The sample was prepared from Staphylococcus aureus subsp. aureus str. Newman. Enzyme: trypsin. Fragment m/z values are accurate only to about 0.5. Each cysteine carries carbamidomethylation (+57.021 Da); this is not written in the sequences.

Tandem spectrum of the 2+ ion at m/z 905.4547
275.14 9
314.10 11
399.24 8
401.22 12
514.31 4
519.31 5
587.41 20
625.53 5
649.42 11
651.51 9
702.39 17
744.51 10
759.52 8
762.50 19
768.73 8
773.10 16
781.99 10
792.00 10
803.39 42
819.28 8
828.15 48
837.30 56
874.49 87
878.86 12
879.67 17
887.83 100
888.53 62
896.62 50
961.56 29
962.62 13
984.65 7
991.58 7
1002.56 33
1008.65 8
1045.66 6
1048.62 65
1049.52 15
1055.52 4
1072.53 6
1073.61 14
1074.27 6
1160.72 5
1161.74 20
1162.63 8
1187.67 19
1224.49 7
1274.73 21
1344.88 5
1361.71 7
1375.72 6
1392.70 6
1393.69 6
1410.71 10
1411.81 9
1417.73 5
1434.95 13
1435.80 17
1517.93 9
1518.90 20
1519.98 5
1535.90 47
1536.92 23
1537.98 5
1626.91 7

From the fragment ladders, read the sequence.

Converting the precursor at m/z 905.4547 (2+) to neutral mass gives 1808.895 Da.

From a start of water plus a proton (19.018), the y ions read from the C-terminal end:
y(n) 399.24: +380.22 = residues not identified by this step
y(n) 514.31: +115.07 = D
y(n) 651.51: +137.20 = H
y(n) 961.56: +310.05 = possibly F + Y, or M(+15.99) + Y (order not shown)
y(n) 1048.62: +87.06 = S
y(n) 1161.74: +113.12 = L/I
y(n) 1274.73: +112.99 = L/I
y(n) 1434.95: +160.22 = C(+57.02)
y(n) 1535.90: +100.95 = T
Last y ion to whole peptide (MH+): 274.00 = possibly C(+57.02) + N, or H + H (order not shown)

The b series goes from the N-terminus, and its starting value is a proton (1.007):
b2 275.14: +274.13 = possibly C(+57.02) + N, or H + H (order not shown)
b(n) 649.42: +374.28 = residues not identified by this step
b(n) 762.50: +113.08 = L/I
b(n) 1045.66: +283.16 = possibly P + W (order not shown)

Across the two ladders, b 1045.66 to the complement of y 961.56: 196.31 = possibly P + V (order not shown)
Across the two ladders, b 1045.66 to the complement of y 651.51: 113.74 = N

These singly charged ions give only part of the sequence: {274.13}TCLLS{196.31}NHD{380.22}. Mass does not tell L from I, so L stands for either.

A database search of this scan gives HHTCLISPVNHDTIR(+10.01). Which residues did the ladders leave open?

HH weighs 274.118, for the gap of 274.13.
PV weighs 196.121, for the gap of 196.31.
TIR(+10.01) weighs 380.241, for the gap of 380.22.
Whole peptide: calculated 1808.898 Da, measured 1808.895.

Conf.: secure
Annotation:
275.14  b2
399.24  y3
514.31  y4
519.31  b4-NH3
649.42  b5
651.51  y5
744.51  b6-H2O
759.52  y13-H2O++
762.50  b6
768.73  y13++
828.15  y14-H2O++
837.30  y14++
896.62  prec-H2O++
961.56  y8
962.62  y8 isotope
1045.66  b9
1048.62  y9
1049.52  y9 isotope
1161.74  y10
1162.63  y10 isotope
1274.73  y11
1393.69  b12-H2O
1417.73  y12-NH3
1434.95  y12
1517.93  y13-H2O
1518.90  y13-NH3
1519.98  y13-NH3 isotope
1535.90  y13
1536.92  y13 isotope